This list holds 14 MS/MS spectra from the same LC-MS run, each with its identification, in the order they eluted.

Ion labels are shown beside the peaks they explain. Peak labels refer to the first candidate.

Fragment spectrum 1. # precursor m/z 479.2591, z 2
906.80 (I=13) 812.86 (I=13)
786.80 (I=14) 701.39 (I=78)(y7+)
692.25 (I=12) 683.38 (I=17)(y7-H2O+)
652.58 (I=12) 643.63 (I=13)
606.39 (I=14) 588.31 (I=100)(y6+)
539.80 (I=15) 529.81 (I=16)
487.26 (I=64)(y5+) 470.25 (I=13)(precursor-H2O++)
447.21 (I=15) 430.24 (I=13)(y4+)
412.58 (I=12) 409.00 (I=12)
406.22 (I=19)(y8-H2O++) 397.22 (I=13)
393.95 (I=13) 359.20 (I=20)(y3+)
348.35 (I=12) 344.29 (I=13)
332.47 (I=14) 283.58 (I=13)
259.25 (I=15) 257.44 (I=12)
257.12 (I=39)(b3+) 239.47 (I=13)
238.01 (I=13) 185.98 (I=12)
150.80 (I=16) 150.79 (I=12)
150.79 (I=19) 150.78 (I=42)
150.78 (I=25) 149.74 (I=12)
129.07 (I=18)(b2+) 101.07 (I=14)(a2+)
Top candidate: GAQLTGAPSR
Est. probability: 0.99
Also possible: nothing close
Modifications: none
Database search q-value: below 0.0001
From protein: G-patch domain-containing protein (CHLRE_11g467591v5, A0A2K3D7E0)
Order not shown by the fragments: G1-A2, P8-R10

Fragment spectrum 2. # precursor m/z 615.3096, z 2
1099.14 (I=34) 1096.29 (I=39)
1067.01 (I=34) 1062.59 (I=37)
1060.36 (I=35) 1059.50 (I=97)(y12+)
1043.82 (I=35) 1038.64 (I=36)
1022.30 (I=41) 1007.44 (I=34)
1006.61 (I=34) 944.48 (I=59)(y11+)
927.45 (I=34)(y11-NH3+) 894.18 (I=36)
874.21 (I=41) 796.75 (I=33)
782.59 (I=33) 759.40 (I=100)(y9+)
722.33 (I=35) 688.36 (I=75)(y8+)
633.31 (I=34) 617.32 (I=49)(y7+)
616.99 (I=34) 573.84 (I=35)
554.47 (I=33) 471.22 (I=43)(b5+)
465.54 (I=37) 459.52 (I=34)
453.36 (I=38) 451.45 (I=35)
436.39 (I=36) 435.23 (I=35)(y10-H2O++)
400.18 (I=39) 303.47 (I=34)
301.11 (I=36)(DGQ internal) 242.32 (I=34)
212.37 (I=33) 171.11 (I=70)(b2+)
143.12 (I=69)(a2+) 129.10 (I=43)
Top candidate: VADGQAAAEGAAKA
Est. probability: 0.90
Also possible: nothing close
Modifications: none
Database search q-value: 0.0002
From protein: Flavanone 4-reductase (CHLRE_13g569350v5, A0A2K3CZN9)
Order not shown by the fragments: V1-A2, G4-Q5, A8-A14

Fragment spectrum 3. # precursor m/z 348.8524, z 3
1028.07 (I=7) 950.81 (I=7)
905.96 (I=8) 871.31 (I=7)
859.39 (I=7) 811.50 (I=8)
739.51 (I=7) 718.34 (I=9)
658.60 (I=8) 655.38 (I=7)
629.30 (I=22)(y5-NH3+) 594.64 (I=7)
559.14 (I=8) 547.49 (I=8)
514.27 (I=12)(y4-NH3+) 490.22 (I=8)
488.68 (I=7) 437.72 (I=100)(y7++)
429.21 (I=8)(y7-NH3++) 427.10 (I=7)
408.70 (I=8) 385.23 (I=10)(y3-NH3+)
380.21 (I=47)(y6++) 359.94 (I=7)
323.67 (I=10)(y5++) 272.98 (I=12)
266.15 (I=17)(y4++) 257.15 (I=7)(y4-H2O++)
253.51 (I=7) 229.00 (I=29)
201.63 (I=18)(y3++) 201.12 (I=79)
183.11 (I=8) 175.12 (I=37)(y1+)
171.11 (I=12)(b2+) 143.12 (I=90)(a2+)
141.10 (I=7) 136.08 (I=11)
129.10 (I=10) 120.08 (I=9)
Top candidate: GLDIDEARR
Est. probability: 0.99
Also possible: nothing close
Modifications: none
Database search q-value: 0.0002
From protein: Tryptophan--tRNA ligase, cytoplasmic (CHLRE_12g522350v5, A8J5U1)
Order not shown by the fragments: G1-L2, A7-R8

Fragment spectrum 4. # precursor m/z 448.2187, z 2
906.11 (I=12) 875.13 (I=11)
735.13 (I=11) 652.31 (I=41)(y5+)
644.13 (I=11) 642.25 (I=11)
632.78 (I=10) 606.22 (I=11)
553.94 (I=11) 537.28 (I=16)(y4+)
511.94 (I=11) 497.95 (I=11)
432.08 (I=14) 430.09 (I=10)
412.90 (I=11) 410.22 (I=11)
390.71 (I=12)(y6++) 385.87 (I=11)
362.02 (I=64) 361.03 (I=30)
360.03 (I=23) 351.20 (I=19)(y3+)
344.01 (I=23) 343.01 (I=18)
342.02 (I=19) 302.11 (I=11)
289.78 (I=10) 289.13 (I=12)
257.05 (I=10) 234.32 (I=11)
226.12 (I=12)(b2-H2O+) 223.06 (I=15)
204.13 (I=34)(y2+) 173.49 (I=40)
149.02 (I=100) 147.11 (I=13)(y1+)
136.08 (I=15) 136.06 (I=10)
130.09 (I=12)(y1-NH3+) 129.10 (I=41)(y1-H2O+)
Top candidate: DKDWFGK
Est. probability: 0.99
Also possible: nothing close
Modifications: none
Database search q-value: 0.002
From protein: C2 domain-containing protein (CHLRE_02g110350v5, A0A2K3E2Y6)
Order not shown by the fragments: none

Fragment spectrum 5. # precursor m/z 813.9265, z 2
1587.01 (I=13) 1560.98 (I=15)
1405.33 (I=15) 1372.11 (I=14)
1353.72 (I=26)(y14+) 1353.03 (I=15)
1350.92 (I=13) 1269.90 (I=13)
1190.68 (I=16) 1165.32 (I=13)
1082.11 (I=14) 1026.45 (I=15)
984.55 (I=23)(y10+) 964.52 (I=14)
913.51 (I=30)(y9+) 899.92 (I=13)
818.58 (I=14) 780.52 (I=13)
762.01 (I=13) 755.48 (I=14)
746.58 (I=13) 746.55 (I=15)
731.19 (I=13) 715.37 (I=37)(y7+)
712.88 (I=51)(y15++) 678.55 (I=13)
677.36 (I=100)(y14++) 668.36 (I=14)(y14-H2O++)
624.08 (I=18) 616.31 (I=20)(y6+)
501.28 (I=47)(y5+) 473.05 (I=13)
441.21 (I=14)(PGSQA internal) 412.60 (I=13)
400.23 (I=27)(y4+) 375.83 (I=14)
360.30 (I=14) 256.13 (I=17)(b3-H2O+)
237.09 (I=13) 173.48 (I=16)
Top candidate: TTAPGSQAVVVDTPAGR
Est. probability: 0.99
Also possible: nothing close
Modifications: none
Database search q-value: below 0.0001
From protein: CN hydrolase domain-containing protein (CHLRE_14g609030v5, A0A2K3CX43)
Order not shown by the fragments: P4-Q7, P14-R17

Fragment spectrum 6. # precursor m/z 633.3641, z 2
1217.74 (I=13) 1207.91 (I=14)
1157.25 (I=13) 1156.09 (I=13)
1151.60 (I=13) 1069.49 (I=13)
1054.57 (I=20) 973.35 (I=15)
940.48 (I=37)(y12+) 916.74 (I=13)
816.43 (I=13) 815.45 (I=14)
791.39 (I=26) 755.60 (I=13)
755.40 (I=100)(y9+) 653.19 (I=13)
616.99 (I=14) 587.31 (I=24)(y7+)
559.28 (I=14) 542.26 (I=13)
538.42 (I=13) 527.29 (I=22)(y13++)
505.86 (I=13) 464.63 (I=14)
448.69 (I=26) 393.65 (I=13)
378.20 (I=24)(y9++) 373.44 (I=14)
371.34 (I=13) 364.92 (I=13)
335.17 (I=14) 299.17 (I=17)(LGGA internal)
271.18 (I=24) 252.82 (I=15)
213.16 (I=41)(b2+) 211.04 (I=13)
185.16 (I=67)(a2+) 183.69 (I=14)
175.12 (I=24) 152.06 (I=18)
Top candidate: LVLGGAPAGPAGTGK
Est. probability: 0.90
Also possible: nothing close
Modifications: none
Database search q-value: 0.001
Order not shown by the fragments: L1-V2, G4-A6, P7-A8, G9-K15

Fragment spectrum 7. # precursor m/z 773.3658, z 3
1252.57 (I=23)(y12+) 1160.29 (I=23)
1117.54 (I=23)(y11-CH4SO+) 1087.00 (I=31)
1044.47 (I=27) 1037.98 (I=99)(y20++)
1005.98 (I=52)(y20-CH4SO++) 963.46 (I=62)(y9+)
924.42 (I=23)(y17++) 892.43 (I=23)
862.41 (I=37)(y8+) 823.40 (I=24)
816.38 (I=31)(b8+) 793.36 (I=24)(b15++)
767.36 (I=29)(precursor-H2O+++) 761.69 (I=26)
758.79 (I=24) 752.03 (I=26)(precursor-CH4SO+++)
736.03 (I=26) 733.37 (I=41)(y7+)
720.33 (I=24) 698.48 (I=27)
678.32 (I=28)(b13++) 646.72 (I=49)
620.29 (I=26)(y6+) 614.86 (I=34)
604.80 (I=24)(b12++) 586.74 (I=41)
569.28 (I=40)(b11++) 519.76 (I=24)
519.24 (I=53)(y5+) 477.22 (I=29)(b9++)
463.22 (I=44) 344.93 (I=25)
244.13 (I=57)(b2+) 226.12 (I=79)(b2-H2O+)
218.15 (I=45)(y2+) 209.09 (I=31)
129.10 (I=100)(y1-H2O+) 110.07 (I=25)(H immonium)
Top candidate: DKGGLSEEHLAAM[Oxidation]TEITGDEAK
Est. probability: 0.99
Also possible: nothing close
Modifications: oxidation on M13
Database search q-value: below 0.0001
From protein: Nucleolar protein 56 (CHLRE_12g525200v5, A0A2K3D4E7)
Order not shown by the fragments: D1-K2, G3-L5, S6-E8, G18-E20, A21-K22

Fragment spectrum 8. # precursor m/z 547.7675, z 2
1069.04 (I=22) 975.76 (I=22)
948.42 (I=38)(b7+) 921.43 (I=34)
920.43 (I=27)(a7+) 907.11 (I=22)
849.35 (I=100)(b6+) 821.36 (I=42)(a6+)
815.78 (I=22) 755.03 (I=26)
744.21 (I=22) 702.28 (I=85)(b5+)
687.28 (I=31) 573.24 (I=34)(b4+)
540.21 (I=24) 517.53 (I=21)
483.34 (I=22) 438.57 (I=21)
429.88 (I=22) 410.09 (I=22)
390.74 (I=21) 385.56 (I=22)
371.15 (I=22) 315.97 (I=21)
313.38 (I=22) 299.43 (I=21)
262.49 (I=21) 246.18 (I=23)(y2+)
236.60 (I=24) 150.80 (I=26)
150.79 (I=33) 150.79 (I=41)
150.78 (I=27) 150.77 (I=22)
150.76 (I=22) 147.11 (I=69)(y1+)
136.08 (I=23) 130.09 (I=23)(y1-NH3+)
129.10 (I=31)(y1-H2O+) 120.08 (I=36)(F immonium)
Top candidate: RWDDEFVK
Est. probability: 0.98
Also possible: nothing close
Modifications: none
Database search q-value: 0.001
From protein: SKP1-like protein (CHLRE_12g501200v5, A8IJ79)
Order not shown by the fragments: R1-D4

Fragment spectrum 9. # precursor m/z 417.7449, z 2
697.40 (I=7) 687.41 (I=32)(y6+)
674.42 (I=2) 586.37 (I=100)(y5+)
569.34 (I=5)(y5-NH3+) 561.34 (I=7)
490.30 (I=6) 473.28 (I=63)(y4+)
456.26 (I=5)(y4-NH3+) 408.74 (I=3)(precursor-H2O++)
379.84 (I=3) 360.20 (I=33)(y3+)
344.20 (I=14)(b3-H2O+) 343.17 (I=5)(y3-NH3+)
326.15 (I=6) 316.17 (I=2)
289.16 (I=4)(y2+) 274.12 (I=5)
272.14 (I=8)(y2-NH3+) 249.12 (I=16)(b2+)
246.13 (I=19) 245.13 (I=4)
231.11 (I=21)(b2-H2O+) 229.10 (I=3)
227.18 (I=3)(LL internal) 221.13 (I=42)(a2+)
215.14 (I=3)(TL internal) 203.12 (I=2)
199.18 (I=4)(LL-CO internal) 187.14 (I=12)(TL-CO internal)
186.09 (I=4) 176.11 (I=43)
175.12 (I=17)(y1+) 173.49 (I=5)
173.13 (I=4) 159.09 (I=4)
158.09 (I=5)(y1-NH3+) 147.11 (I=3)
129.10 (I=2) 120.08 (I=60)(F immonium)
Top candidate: FTLLANR
Est. probability: 0.99
Also possible: nothing close
Modifications: none
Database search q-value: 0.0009
From protein: NAD(P)-binding domain-containing protein (CHLRE_02g083800v5, A0A2K3E0N9)
Order not shown by the fragments: none

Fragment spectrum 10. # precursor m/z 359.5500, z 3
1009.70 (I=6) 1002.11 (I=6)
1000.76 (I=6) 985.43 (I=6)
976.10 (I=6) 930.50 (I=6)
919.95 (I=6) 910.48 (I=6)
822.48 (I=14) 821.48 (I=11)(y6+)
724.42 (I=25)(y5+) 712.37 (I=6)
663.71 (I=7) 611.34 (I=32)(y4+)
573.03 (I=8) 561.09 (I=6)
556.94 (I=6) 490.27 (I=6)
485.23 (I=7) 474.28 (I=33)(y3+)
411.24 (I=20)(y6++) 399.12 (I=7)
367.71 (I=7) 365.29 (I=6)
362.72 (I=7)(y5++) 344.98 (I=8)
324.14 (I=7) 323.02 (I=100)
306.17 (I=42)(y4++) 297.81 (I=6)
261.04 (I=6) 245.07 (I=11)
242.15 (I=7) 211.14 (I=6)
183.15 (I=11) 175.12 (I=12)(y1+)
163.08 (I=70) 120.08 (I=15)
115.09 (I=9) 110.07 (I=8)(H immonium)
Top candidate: IAAPLHWIR
Est. probability: 0.99
Also possible: nothing close
Modifications: none
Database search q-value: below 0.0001
From protein: Macrocin O-methyltransferase (CHLRE_09g417350v5, A0A2K3DG47)
Order not shown by the fragments: I1-A3, W7-I8

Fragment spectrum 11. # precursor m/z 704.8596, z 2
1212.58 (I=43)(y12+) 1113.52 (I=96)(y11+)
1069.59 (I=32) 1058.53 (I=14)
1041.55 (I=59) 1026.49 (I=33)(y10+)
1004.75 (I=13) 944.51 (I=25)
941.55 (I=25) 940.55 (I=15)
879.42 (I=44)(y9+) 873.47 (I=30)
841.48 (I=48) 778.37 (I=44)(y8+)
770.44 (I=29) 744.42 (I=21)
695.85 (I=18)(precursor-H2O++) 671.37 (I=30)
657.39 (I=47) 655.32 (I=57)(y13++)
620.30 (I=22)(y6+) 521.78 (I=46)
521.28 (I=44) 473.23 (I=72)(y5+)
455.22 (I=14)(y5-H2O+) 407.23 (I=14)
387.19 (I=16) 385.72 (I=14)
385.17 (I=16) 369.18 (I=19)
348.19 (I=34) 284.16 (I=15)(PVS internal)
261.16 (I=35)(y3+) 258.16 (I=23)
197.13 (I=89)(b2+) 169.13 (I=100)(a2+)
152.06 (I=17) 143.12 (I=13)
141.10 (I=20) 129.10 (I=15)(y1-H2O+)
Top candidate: VPVSFTGTFPDGGK
Est. probability: 0.99
Also possible: nothing close
Modifications: none
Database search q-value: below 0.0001
From protein: NAD(P)-binding domain-containing protein (CHLRE_13g608000v5, A0A2K3D1L4)
Order not shown by the fragments: G7-T8, P10-D11, G12-K14

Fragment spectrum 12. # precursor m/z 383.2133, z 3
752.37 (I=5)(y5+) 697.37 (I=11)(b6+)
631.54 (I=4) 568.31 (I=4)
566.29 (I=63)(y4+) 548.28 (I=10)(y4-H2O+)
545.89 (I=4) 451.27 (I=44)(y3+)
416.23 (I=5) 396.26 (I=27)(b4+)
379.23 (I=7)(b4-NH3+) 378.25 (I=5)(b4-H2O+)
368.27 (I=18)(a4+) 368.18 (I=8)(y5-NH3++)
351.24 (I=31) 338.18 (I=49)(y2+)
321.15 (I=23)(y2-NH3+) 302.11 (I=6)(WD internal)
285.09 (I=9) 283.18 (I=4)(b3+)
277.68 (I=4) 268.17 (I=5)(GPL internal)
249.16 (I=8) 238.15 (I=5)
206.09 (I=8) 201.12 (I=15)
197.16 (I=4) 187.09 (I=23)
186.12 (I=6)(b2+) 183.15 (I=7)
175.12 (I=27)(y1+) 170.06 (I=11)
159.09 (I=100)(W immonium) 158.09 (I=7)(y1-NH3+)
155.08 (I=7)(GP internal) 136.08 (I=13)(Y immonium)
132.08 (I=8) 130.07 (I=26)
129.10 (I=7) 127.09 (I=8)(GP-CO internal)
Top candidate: KGPLWDLYR
Est. probability: 0.99
Also possible: nothing close
Modifications: none
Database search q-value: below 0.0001
From protein: Sucrose phosphatase-like domain-containing protein (CHLRE_09g396500v5, A0A2K3DD66)
Order not shown by the fragments: K1-G2

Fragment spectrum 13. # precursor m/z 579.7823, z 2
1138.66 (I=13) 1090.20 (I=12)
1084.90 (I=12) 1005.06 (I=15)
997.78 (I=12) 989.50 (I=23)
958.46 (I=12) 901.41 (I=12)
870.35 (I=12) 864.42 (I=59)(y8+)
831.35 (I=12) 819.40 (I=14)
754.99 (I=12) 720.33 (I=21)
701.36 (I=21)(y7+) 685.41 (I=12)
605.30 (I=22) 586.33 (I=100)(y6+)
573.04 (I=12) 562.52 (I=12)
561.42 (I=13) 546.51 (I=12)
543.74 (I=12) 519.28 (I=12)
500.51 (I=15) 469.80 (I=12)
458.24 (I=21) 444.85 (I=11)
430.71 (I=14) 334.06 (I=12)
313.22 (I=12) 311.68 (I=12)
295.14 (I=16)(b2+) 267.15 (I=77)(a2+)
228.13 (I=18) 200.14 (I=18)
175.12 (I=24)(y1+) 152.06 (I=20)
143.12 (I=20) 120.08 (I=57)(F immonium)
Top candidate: FFYDPLGSGR
Est. probability: 0.90
Also possible: nothing close
Modifications: none
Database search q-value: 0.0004
Order not shown by the fragments: P5-G9

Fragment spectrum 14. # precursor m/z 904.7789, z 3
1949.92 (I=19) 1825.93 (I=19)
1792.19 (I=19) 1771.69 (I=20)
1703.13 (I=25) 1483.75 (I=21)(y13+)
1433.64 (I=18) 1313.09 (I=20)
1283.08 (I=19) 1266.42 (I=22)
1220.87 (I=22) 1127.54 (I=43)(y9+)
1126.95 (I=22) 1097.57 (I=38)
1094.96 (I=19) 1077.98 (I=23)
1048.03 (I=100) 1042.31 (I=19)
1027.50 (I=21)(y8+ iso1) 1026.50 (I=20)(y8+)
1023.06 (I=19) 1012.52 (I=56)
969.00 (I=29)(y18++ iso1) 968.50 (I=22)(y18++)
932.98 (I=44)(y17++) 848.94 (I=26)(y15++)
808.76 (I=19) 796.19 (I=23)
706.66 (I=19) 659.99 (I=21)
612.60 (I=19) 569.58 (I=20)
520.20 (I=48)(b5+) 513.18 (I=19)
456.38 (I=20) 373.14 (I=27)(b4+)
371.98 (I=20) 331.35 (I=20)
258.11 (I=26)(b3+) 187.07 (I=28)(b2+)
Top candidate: DAADFVASAPANVAATITPQHMLMNR
Est. probability: 0.90
Also possible: nothing close
Modifications: none
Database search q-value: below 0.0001
From protein: Dihydroorotase, mitochondrial (CHLRE_11g467550v5, A0A2K3D822)
Order not shown by the fragments: D1-A2, V6-S8, P10-A11, N12-V13, A14-I17, P19-R26

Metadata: Organism(s): Chlamydomonas reinhardtii. Sample conditions: material: soluble secretome of mating gametes; extract: SDS-PAGE gel slice, tryptic digest. Proteolysis was carried out with trypsin. The data come from Orbitrap Fusion.